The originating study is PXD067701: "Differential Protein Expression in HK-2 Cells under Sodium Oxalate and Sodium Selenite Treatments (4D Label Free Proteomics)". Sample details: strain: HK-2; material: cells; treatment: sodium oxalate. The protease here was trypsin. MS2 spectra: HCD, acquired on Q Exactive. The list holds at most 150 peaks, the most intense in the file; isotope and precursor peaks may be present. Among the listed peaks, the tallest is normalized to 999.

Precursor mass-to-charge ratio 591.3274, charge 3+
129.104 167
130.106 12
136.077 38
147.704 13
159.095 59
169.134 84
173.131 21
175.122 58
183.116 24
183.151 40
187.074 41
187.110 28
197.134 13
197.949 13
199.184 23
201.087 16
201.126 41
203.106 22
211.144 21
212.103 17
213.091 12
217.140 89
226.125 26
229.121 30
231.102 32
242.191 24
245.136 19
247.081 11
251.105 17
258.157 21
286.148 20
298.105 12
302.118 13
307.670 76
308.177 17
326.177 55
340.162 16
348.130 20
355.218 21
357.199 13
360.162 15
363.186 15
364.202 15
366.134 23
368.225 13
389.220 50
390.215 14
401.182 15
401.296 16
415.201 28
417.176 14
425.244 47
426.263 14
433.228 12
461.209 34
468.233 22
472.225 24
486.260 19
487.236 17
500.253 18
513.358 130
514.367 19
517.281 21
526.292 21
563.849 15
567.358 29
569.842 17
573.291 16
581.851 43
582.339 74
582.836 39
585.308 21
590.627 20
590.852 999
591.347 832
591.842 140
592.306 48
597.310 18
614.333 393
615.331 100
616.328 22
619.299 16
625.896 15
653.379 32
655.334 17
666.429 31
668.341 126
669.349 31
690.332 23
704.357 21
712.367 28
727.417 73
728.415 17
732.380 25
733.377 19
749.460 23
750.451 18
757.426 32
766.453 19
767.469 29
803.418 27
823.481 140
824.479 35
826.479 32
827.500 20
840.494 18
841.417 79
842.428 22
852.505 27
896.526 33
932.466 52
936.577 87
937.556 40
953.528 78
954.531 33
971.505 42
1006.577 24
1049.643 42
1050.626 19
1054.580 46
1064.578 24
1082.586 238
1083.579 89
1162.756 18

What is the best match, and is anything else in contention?
IDWVAFAEIIPQNQK, probability 99%

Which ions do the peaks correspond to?
y_1-H2O	129.10
y_1-H2O M+1	130.11
W immonium	159.10
a_2	201.13
b_2	229.12
y_5(2+)	307.67
internal WVA	357.20
y_3	389.22
b_3	415.20
internal DWVA	472.23
y_4-NH3	500.25
y_4	517.28
b_5	585.31
y_5-NH3	597.31
y_5	614.33
y_5 M+1	615.33
y_6	727.42
y_6 M+1	728.42
b_6	732.38
b_6 M+1	733.38
b_7	803.42
y_7-NH3	823.48
y_7-NH3 M+1	824.48
y_7	840.49
b_8	932.47